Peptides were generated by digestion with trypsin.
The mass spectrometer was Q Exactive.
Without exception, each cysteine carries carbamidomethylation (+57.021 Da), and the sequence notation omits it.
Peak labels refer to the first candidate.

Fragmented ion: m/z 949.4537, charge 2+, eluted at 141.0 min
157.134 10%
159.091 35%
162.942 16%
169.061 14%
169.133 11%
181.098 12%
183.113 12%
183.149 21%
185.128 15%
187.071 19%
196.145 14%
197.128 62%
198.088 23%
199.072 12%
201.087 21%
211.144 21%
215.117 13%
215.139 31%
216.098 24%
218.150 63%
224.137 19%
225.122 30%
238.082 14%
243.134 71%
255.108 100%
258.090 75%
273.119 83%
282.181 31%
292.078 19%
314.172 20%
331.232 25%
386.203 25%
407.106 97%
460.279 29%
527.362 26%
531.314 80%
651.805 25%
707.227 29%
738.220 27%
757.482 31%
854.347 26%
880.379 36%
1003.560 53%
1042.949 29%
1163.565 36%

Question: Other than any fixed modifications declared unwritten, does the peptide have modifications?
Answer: No reportable modification.

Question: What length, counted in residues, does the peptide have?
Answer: Number of residues: 17.

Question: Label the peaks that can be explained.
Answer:
- y2 +AK, 218.150
- y3 +L, 331.232
- y4 +E, 460.279
- y5 +A, 531.314
- y7 +LL, 757.482
- b3 +GSQ, 273.119
- b4 +L, 386.203
- b3-H2O, 255.108
- int LAE, 314.172
- int CMD, 407.106

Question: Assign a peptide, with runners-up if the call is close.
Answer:
- GSQLEGYCMDLLAELAK (0.99)

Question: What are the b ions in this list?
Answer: b3 and b4.

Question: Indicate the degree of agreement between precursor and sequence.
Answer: Against the calculated m/z of 949.4553, the error is -1.7 ppm.

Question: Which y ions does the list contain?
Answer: y2, y3, y4, y5 and y7.